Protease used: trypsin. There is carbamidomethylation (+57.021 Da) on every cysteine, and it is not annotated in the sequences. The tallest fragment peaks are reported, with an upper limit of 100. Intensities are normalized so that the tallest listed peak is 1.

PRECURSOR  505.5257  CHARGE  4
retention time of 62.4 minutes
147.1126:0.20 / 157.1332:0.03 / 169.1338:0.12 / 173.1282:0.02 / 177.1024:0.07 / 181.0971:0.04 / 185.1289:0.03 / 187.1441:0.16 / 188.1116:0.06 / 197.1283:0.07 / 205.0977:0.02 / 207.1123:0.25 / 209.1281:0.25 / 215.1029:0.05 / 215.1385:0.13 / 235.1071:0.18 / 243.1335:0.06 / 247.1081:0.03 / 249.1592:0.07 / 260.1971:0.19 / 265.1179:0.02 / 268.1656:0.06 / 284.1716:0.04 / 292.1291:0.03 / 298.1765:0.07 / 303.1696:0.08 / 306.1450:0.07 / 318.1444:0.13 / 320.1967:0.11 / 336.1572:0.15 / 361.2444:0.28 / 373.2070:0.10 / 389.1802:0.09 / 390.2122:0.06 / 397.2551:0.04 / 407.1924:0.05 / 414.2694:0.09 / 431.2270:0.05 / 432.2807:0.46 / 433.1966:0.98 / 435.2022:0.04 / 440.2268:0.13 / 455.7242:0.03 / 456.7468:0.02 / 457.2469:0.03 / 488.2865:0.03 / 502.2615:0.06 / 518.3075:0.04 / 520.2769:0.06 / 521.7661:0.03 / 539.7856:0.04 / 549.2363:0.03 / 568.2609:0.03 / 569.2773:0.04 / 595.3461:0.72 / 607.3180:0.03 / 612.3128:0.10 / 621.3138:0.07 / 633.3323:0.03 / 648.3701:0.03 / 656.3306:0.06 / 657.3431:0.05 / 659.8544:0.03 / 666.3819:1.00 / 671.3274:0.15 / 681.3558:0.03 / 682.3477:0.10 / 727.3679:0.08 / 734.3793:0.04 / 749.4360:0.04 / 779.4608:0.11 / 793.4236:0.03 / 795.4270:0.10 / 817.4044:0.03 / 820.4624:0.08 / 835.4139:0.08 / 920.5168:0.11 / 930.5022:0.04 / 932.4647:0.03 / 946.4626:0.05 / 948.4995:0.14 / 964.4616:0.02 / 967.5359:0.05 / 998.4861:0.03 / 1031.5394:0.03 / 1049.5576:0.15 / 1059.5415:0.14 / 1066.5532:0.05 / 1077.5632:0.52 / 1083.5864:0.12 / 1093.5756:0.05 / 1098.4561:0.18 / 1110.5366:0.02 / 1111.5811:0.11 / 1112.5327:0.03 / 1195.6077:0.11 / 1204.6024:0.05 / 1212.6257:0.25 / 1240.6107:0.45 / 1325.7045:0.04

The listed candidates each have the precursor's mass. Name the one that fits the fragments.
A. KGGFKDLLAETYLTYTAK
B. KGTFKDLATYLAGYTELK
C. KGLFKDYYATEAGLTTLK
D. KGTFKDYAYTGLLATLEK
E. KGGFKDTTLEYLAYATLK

E; KGGFKDTTLEYLAYATLK. How many b and y ions match? 4 for A, 3 for B, 3 for C, 2 for D and 15 for E.

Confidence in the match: secure
Assigned peaks: 147.1126 is y1 | 260.1971 is y2 | 361.2444 is y3 | 432.2807 is y4 | 595.3461 is y5 | 298.1765 is y5 2+ | 666.3819 is y6 | 779.4608 is y7 | 390.2122 is b4 | 518.3075 is b5 | 633.3323 is b6 | 734.3793 is b7 | 948.4995 is b9 | 1077.5632 is b10 | 1240.6107 is b11 | 414.2694 is y4-H2O | 648.3701 is y6-H2O | 817.4044 is b8-H2O | 930.5022 is b9-H2O | 1059.5415 is b10-H2O | 920.5168 is a9 | 1049.5576 is a10 | 1212.6257 is a11 | 157.1332 is int LA-CO | 177.1024 is int GF-CO | 185.1289 is int LA | 187.1441 is int TL-CO | 197.1283 is int TL-H2O | 205.0977 is int GF | 207.1123 is int AY-CO | 215.1385 is int TL | 235.1071 is int AY | 243.1335 is int LE | 306.1450 is int AYA | 318.1444 is int YAT-H2O | 336.1572 is int YAT | 407.1924 is int AYAT